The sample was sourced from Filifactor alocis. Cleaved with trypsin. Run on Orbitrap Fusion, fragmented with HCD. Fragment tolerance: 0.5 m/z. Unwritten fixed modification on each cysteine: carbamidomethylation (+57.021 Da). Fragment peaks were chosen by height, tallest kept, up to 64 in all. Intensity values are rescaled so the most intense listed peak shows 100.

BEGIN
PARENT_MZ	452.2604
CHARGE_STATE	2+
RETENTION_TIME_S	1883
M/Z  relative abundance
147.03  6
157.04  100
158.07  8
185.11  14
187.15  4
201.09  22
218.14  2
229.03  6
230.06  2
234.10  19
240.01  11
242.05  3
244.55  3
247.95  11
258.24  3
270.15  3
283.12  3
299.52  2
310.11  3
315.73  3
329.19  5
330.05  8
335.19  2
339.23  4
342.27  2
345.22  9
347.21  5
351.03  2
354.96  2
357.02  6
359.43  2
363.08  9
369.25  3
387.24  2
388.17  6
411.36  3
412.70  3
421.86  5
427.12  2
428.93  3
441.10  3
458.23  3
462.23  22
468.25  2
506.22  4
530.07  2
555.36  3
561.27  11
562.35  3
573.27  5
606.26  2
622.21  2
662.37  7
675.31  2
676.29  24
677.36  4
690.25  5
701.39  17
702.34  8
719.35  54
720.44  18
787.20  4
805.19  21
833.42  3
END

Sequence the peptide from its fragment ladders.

The precursor, m/z 452.2604 with charge state 2+, has neutral mass 902.506 Da.

y ions read from the C-terminal end; the starting point is water plus a proton (19.018):
y1 147.03: +128.01 = K/Q
y2 234.10: +87.07 = S
y3 363.08: +128.98 = E
y4 462.23: +99.15 = V
y5 561.27: +99.04 = V
y6 662.37: +101.10 = T
y7 719.35: +56.98 = G
Between the last y ion and the whole peptide (MH+): 184.16 = possibly A + L/I, or P + S (order not shown)

b series from the N-terminal end, starting value H+ (1.007):
b2 185.11: +184.10 = possibly A + L/I, or P + S (order not shown)
b3 242.05: +56.94 = G

Reading, N- to C-terminus: <gap 184.10>GTVVES(K/Q) (unresolved stretches are given as masses).

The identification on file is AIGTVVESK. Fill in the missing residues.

The gap of 184.10 is AI, calculated 184.121.
Peptide mass: 902.507 Da (calculated).

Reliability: confident
What each peak is:
  157.04 a2
  719.35 y7
  462.23 y4
  234.10 y2
  720.44 y7 13C
  701.39 y7-H2O
  185.11 b2
  561.27 y5
  345.22 y3-H2O
  363.08 y3
  662.37 y6
  147.03 y1
  562.35 y5 13C
  242.05 b3